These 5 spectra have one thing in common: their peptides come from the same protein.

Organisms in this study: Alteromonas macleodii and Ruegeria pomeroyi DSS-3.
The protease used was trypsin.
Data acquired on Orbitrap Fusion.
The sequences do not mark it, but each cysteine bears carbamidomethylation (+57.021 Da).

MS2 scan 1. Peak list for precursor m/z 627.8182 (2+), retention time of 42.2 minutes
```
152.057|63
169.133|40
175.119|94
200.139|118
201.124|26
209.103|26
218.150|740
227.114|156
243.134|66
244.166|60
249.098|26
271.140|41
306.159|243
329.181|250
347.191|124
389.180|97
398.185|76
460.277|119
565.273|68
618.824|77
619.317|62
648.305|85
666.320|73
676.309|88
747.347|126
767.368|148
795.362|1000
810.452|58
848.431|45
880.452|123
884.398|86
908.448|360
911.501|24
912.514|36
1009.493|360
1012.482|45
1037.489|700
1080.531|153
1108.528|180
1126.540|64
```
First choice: SRYSATEIEAK - 0.99
Fragment assignments: y2+ (218.150), y3+ (347.191), y4+ (460.277), y8+ (848.431), b5+ (565.273), b6+ (666.320), b7+ (795.362), b7++ (398.185), b8+ (908.448), b9+ (1037.489), b10+ (1108.528), y2-H2O+ (200.139), y2-NH3+ (201.124), y3-H2O+ (329.181), b2-NH3+ (227.114), b6-H2O+ (648.305), b7-H2O++ (389.180), a7+ (767.368), a8+ (880.452), a9+ (1009.493), a10+ (1080.531), EI internal (243.134)

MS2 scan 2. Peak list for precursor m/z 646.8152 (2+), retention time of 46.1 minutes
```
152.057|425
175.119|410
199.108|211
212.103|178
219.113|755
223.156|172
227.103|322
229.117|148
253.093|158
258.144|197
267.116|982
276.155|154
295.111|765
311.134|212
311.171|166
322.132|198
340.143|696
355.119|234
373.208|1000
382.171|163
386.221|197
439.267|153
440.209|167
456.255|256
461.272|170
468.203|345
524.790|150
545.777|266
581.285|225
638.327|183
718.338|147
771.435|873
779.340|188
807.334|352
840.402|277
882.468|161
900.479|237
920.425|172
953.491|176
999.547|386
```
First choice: AMHICGHLPEK - 0.99
Fragment assignments: y2+ (276.155), y3+ (373.208), y7+ (840.402), y8+ (953.491), y9++ (545.777), b3+ (340.143), b7+ (807.334), b8+ (920.425), y2-H2O+ (258.144), b3-H2O+ (322.132), a7+ (779.340), CGH internal (355.119), HICG internal (468.203)

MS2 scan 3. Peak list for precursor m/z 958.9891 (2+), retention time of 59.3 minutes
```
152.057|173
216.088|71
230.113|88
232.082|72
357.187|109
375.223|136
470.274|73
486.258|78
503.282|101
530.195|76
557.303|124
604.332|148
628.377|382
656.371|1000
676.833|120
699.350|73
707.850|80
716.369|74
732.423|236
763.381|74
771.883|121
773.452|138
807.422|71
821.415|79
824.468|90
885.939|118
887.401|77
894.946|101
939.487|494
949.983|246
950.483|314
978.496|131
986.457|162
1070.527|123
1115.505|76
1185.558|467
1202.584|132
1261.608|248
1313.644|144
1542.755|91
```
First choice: RAEISVPADMDKTQVEK - 0.99
Fragment assignments: y3+ (375.223), y4+ (503.282), y5+ (604.332), y6+ (732.423), y8+ (978.496), y11+ (1261.608), b3+ (357.187), b4+ (470.274), b5+ (557.303), b6+ (656.371), b8+ (824.468), b9+ (939.487), b10+ (1070.527), b11+ (1185.558), b12+ (1313.644), b13++ (707.850), b14+ (1542.755), b14++ (771.883), b15++ (821.415), b16++ (885.939), y4-NH3+ (486.258), a6+ (628.377), precursor-H2O++ (949.983), precursor-NH3++ (950.483), TQ internal (230.113), PADMD internal (530.195)

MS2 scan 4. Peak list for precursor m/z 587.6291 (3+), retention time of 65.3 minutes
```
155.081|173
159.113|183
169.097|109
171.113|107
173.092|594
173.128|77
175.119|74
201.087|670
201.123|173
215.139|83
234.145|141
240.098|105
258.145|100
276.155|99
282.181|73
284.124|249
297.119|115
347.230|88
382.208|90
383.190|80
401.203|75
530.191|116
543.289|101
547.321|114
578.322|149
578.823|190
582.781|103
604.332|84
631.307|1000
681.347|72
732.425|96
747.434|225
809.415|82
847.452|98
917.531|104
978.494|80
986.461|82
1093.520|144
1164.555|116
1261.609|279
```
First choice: AEISVPADMDKTQVEK - 0.99
Fragment assignments: y2+ (276.155), y5+ (604.332), y6+ (732.425), y7+ (847.452), y8+ (978.494), y9+ (1093.520), y10+ (1164.555), y10++ (582.781), y11+ (1261.609), y11++ (631.307), b2+ (201.087), b4+ (401.203), y2-H2O+ (258.145), b4-H2O+ (383.190), a2+ (173.092), PA internal (169.097), IS-CO internal (173.128), IS internal (201.123), PAD internal (284.124), PADMD internal (530.191)

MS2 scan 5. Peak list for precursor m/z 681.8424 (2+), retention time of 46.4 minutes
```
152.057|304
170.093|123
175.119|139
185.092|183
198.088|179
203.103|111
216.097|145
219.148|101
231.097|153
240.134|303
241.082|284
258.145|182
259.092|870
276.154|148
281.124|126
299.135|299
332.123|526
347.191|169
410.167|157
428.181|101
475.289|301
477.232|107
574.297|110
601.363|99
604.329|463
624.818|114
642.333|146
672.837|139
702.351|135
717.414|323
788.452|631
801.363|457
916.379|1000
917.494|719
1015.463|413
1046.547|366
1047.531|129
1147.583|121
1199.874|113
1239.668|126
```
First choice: GGTTEEAIEKAEK - 0.99
Fragment assignments: y2+ (276.154), y3+ (347.191), y4+ (475.289), y5+ (604.329), y6+ (717.414), y7+ (788.452), y8+ (917.494), y9+ (1046.547), y10+ (1147.583), y10++ (574.297), y11++ (624.818), b3+ (216.097), y2-H2O+ (258.145), b3-H2O+ (198.088), b4-H2O+ (299.135), b5-H2O+ (428.181), precursor-H2O++ (672.837), TT-H2O internal (185.092), TT internal (203.103), TE internal (231.097), EE-H2O internal (241.082), EE internal (259.092)

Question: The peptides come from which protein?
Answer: Leucine--tRNA ligase (leuS, Q5LMY0, Ruegeria pomeroyi).

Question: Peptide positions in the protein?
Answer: SRYSATEIEAK (2-12), GGTTEEAIEKAEK (290-302), AMHICGHLPEK (555-565), RAEISVPADMDKTQVEK (804-820), AEISVPADMDKTQVEK (805-820).

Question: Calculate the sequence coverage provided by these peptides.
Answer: The coverage comes to 52 of 852 residues, or 6%.